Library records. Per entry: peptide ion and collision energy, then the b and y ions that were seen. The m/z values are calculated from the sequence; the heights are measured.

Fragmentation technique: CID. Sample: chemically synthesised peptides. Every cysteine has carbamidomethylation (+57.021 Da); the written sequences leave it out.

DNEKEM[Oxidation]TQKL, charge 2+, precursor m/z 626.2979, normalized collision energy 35
230.077(16) b2
260.197(18) y2
359.120(13) b3
383.194(3) y6++
388.255(5) y3
447.242(13) y7++
487.215(5) b4
489.303(16) y4
511.763(32) y8++
560.751(37) b9++
568.784(100) y9++
616.257(92) b5
636.339(11) y5
763.293(16) b6
765.381(32) y6
864.340(13) b7
893.476(24) y7
992.399(45) b8
1022.519(8) y8

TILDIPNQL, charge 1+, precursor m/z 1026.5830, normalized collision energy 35
374.203(1) y3
443.250(2) b4
471.256(100) y4
556.334(4) b5
584.340(5) y5
699.367(3) y6
767.430(1) b7
812.451(9) y7
895.488(13) b8

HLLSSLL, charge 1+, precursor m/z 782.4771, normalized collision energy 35
245.186(1) y2
251.150(16) b2
364.234(22) b3
451.266(12) b4
532.334(10) y5
538.298(19) b5
645.418(13) y6
651.382(100) b6

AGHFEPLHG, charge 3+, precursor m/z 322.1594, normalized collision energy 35
207.100(1) b4++
212.121(37) y4++
213.098(6) y2
266.125(6) b3
271.622(74) b5++
276.642(3) y5++
326.182(1) y3
350.177(4) y6++
376.690(7) b7++
413.193(3) b4
418.706(6) y7++
423.235(65) y4
445.219(2) b8++
447.217(100) y8++
542.236(10) b5

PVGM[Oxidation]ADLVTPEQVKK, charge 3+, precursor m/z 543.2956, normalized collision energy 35
197.128(7) b2
275.208(2) y2
316.192(1) y5++
364.719(38) y6++
374.276(1) y3
401.185(4) b4
415.243(41) y7++
464.777(9) y8++
472.222(3) b5
502.335(2) y4
578.832(2) y10++
587.249(22) b6
614.351(7) y11++
631.377(6) y5
687.869(2) y12++
700.333(29) b7
716.379(100) y13++
728.430(67) y6
741.387(1) b14++
765.913(21) y14++
799.402(25) b8
829.478(34) y7
900.450(10) b9
928.546(3) y8
1041.630(1) y9
1353.672(1) b13

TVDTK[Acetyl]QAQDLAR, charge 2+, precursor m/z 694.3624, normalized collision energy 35
201.123(3) b2
246.156(19) y2
316.150(7) b3
359.240(18) y3
417.198(9) b4
474.267(56) y4
486.267(22) y8++
515.246(6) b9++
536.791(24) y9++
587.304(23) b5
594.304(92) y10++
602.326(52) y5
643.839(3) y11++
673.363(84) y6
715.362(14) b6
786.399(14) b7
801.421(100) y7
914.458(16) b8
971.527(36) y8
1029.485(12) b9
1072.575(22) y9
1142.569(12) b10
1187.601(58) y10
1213.606(14) b11

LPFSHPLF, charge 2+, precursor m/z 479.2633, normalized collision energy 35
166.086(6) y1
211.144(14) b2
279.170(4) y2
340.182(9) b6++
358.213(2) b3
374.195(6) y6++
376.223(24) y3
396.724(52) b7++
422.721(100) y7++
513.282(2) y4
582.303(27) b5
600.314(5) y5
679.356(5) b6
747.382(23) y6
792.440(8) b7
844.435(12) y7

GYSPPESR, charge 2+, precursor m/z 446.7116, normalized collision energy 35
221.092(30) b2
293.153(90) y5++
308.124(50) b3
336.669(100) y6++
488.246(10) y4
585.299(80) y5
672.331(80) y6

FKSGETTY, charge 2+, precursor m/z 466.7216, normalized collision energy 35
182.081(61) y1
276.171(63) b2
283.129(28) y2
363.203(4) b3
376.185(17) b7++
384.177(15) y3
420.224(6) b4
513.219(4) y4
549.267(22) b5
570.241(3) y5
650.314(28) b6
657.273(80) y6
751.362(100) b7
785.368(6) y7

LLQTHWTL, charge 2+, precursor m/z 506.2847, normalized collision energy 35
227.175(39) b2
233.150(11) y2
355.234(9) b3
390.214(1) b6++
393.201(18) y6++
419.229(13) y3
440.737(92) b7++
449.743(14) y7++
456.282(4) b4
556.288(9) y4
593.341(13) b5
657.336(30) y5
779.420(23) b6
785.394(100) y6
880.468(76) b7
898.478(8) y7

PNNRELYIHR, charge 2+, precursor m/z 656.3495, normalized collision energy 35
212.103(6) b2
312.178(16) y2
326.146(4) b3
351.208(4) y5++
425.262(16) y3
444.222(4) b7++
482.247(18) b4
493.780(4) y7++
500.764(2) b8++
550.802(18) y8++
569.294(34) b9++
588.325(20) y4
607.823(8) y9++
611.290(22) b5
701.409(34) y5
724.374(8) b6
830.452(30) y6
887.437(22) b7
1000.521(60) b8
1137.580(100) b9

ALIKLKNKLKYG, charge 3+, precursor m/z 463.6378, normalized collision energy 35
184.102(1) y3++
185.128(12) b2
239.103(5) y2
240.644(3) y4++
270.199(1) b5++
298.213(2) b3
304.692(15) y5++
334.247(4) b6++
361.713(69) y6++
367.198(4) y3
391.268(9) b7++
426.307(93) b4
455.316(100) b8++
480.282(8) y4
482.303(11) y8++
511.858(4) b9++
539.392(6) b5
546.350(34) y9++
575.905(11) b10++
602.892(81) y10++
608.377(9) y5
657.437(49) b11++
659.434(12) y11++
667.487(9) b6
722.420(38) y6
781.529(3) b7
850.515(3) y7
963.599(2) y8

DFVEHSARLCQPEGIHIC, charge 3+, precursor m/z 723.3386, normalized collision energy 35
263.103(14) b2
292.133(18) y2
362.171(8) b3
413.200(5) y7++
429.191(12) y3
471.725(8) b8++
491.214(5) b4
528.267(7) b9++
542.276(2) y4
557.244(2) y9++
599.297(12) y5
608.282(13) b10++
613.786(1) y10++
628.273(15) b5
672.312(38) b11++
691.837(14) y11++
715.305(8) b6
727.356(4) y12++
728.340(2) y6
770.872(68) y13++
785.359(13) b13++
786.342(5) b7
813.870(40) b14++
825.392(44) y7
839.401(100) y14++
870.412(77) b15++
903.922(79) y15++
938.942(94) b16++
942.443(4) b8
953.451(37) y8
995.484(14) b17++
1026.991(1) y17++
1055.527(4) b9
1113.482(6) y9
1215.557(4) b10
1226.566(2) y10
1343.616(8) b11
1739.817(2) b15

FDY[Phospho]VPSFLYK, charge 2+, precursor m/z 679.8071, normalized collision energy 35
263.103(6) b2
310.176(4) y2
423.260(4) y3
506.132(32) b3
570.329(2) y4
605.201(36) b4
657.361(3) y5
702.253(9) b5
754.413(100) y6
789.286(16) b6
853.482(15) y7
936.354(3) b7
1049.438(5) b8
1096.511(29) y8
1211.538(5) y9
1212.501(4) b9